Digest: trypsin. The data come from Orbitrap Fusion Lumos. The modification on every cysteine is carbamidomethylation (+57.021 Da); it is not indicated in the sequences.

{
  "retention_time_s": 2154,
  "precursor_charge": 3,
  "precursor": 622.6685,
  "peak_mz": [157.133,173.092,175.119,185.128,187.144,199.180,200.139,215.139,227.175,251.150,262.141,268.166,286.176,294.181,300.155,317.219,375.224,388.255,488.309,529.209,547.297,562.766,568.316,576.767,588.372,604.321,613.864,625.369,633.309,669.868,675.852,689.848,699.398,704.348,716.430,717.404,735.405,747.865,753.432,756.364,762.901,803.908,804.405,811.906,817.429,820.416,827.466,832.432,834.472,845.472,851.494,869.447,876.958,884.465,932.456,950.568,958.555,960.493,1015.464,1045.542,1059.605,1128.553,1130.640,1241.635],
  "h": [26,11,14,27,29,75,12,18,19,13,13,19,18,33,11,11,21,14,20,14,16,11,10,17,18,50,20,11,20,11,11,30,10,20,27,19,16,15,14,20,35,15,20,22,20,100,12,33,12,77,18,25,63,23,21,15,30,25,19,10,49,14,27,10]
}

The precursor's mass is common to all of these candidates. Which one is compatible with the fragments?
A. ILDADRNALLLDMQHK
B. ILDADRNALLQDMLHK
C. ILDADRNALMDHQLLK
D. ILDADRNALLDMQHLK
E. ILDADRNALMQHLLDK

E, that is, ILDADRNALMQHLLDK.

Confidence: 99%
Assigned peaks: a2 at 199.180 | b2 at 227.175 | y2 at 262.141 | internal LDA at 300.155 | y3 at 375.224 | y4 at 488.309 | y5 at 625.369 | y11^2+ at 669.868 | b12^2+ at 689.848 | y6 at 753.432 | y13^2+ at 762.901 | y14-17^2+ at 811.906 | y14^2+ at 820.416 | b8 at 869.447 | y15^2+ at 876.958 | y7 at 884.465 | b11 at 1241.635
Looks chimeric with: IATIEQSLAGLK, 2+, precursor 622.37. Ions: b2 at 185.128 | b3 at 286.176 | y3 at 317.219 | y4 at 388.255 | y6 at 588.372 | y7 at 716.430 | y8 at 845.472 | y9 at 958.555 | y10 at 1059.605 | y11 at 1130.640